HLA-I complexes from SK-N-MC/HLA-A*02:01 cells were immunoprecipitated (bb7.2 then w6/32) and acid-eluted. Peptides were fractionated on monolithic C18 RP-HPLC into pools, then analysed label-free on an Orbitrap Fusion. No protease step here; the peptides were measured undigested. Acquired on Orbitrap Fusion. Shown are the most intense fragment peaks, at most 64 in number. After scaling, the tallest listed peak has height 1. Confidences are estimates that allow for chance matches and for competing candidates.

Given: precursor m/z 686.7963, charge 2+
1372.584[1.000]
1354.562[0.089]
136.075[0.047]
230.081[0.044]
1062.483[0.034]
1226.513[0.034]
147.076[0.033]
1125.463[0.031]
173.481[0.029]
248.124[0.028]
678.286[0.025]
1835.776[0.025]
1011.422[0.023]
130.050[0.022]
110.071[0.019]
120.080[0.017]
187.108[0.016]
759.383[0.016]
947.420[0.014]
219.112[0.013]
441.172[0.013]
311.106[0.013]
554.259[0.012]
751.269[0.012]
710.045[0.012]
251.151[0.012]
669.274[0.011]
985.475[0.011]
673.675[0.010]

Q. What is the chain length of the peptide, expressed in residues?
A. Its length is 11 residues.

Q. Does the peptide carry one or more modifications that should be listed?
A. Yes, namely oxidation on M2.

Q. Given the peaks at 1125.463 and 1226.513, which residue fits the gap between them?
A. A residue mass of 101.048, that of threonine (T), matches the observed gap of 101.050.

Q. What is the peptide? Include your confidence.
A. {"YM[Oxidation]DTSHLFNTQ": "99%"}

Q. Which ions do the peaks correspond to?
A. y1 (147.076); y2 (248.124); y6 (759.383); y9 (1062.483); b2 (311.106); b6 (751.269); b8 (1011.422); b9 (1125.463); b10 (1226.513); y1-NH3 (130.050); b8-CH4SO (947.420); precursor-NH3++ (678.286); precursor (1372.584); internal DTSH (441.172); imm H (110.071); imm F (120.080); imm Y (136.075)

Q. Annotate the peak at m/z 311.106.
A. The signal at m/z 311.106 is annotated b2: the first 2 residues (YM), charge 1+.

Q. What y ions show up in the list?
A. y1, y2, y6 and y9.

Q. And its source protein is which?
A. Protein PRRC2C (PRRC2C, Q9Y520), residues 2391 to 2401.

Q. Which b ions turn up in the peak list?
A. b2, b6, b8, b9 and b10.